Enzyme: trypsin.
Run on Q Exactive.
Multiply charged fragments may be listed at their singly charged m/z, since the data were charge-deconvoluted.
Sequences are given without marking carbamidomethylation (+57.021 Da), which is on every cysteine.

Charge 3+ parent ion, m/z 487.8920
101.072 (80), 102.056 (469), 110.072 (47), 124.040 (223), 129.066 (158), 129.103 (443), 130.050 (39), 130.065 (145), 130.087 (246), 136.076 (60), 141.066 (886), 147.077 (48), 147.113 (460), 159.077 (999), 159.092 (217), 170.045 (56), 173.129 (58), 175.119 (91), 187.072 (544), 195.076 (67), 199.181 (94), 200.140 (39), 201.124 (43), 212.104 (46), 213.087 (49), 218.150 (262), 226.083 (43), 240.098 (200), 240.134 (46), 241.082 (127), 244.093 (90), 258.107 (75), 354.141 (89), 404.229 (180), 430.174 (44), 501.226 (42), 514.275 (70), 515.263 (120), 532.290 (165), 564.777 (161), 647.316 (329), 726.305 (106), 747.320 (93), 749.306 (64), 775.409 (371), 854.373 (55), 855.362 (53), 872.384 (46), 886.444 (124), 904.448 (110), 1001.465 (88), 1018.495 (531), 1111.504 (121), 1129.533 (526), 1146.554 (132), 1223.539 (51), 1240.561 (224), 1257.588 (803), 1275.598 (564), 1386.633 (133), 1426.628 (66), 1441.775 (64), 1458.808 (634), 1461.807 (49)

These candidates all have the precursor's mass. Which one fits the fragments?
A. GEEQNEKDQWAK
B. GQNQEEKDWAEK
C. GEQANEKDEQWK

Select A (GEEQNEKDQWAK). Totals of matched b and y ions: 11 for A, 1 for B and 4 for C.

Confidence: 99%
Peaks accounted for: 159.077 a2, 1257.588 y10-H2O, 1275.598 y10, 187.072 b2, 1018.495 y8, 1129.533 y9-NH3, 102.056 imm. E, 147.113 y1, 129.103 y1-H2O, 775.409 y6, 647.316 y5, 218.150 y2, 130.087 y1-NH3, 159.092 imm. W, 240.098 internal EQ-H2O, 404.229 y3, 532.290 y4, 564.777 y9-H2O++, 1386.633 y11-H2O, 1146.554 y9, 886.444 y7-H2O, 515.263 y4-NH3, 904.448 y7, 244.093 internal NE, 1001.465 y8-NH3, 101.072 imm. Q, 258.107 internal EQ, 514.275 y4-H2O, 430.174 internal DQW, 201.124 y2-NH3, 226.083 internal NE-H2O, 200.140 y2-H2O